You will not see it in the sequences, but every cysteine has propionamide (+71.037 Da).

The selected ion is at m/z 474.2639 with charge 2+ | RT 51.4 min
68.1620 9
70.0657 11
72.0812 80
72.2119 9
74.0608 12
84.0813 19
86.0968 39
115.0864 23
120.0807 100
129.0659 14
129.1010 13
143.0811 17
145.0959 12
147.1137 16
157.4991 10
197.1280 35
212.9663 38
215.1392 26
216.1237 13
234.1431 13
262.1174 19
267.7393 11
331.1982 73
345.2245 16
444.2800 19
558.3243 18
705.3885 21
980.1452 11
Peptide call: EIFNIPSK
Probability correct: 0.99
Modified residues: none | Formula: C44H70N10O13 | Calculated monoisotopic mass: 946.5124 Da | Bonds covered: 6 of 7 | Taxon: Bos taurus | Measured neutral mass: 946.513 Da | Order not fixed by the main ion series: E1-I2
Fragment assignments: 120.0807 F immonium, 331.1982 y3, 86.0968 L/I immonium, 215.1392 a2, 705.3885 y6, 444.2800 y4, 262.1174 int. FN, 84.0813 K-NH3 immonium, 558.3243 y5, 147.1137 y1, 234.1431 y2, 129.1010 y1-H2O, 70.0657 P immonium

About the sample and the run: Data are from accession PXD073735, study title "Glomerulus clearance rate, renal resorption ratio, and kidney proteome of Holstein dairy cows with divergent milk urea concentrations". Derived from Bos taurus. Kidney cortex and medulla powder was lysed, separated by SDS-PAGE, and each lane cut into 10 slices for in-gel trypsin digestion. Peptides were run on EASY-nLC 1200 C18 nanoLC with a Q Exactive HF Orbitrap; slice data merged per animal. Experimental condition: strain: German Holstein; material: kidney cortex and medulla; medium: total mixed ration, 15% crude protein. Protease: trypsin. Instrument | Q Exactive HF.